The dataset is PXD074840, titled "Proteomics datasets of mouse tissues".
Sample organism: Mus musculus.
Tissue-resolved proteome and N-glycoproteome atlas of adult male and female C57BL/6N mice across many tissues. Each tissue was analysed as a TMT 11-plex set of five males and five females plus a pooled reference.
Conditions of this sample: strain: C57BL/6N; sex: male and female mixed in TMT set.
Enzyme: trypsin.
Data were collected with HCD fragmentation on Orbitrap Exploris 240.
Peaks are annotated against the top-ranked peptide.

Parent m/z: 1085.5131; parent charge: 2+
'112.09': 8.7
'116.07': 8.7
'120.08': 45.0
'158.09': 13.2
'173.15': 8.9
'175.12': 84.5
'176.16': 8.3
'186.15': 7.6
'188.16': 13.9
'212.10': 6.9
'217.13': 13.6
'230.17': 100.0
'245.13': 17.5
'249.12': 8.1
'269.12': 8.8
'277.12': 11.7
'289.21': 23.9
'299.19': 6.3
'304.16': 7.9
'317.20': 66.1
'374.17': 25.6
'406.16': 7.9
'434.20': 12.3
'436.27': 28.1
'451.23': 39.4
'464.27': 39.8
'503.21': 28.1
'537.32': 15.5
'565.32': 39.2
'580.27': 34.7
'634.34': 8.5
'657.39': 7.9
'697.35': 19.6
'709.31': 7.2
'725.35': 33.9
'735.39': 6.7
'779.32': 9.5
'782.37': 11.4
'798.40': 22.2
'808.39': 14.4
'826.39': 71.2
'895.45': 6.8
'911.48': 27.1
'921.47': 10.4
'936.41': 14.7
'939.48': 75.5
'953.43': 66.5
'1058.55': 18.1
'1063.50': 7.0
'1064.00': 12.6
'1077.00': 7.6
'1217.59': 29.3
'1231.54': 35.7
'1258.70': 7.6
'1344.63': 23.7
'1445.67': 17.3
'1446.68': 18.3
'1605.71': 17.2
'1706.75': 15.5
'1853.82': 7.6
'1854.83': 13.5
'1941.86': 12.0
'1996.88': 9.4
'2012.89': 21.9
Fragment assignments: {"y1": 175.12, "y2": 304.16, "y3": 451.23, "y4": 580.27, "y5": 709.31, "y7": 953.43, "y9": 1231.54, "y10": 1344.63, "y11": 1445.67, "y12": 1605.71, "y13": 1706.75, "y14": 1853.82, "b1": 317.20, "b2": 464.27, "b3": 565.32, "b4": 725.35, "b5": 826.39, "b6": 939.48, "b8": 1217.59, "y1-NH3": 158.09, "y3-NH3": 434.20, "y7-NH3": 936.41, "b5-H2O": 808.39, "b6-H2O": 921.47, "a1": 289.21, "a2": 436.27, "a3": 537.32, "a4": 697.35, "a5": 798.40, "a6": 911.48, "parent-NH3++": 1077.00, "int. PF-CO": 217.13, "int. PF": 245.13, "int. FT": 249.12, "int. FE": 277.12, "int. PFE": 374.17, "int. FEE": 406.16, "int. PFEE": 503.21, "int. PFEEFE": 779.32, "immonium R-NH3": 112.09, "immonium F": 120.08, "tag ion": 230.17, "y11 M+1": 1446.68, "y14 M+1": 1854.83}
Proposed peptide: (tmt)-SFTC(cam)TLFMPFEEFER
Match probability: 0.99
Runners-up: nothing close
Mods: a TMT 6/10/11-plex tag on the N-terminus and carbamidomethylation on C4
Chemical formula: C97[13C]4H145N20[15N]O28S2
Monoisotopic mass: 2169.0114 Da
Error: +0.1 ppm
Bonds covered: 12 of 14
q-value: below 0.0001
Source protein: Kynurenine 3-monooxygenase (Kmo, Q91WN4)
Taxon: Mus musculus
Observed mass: 2169.012 Da
Order not shown by the fragments: F7-M8, P9-F10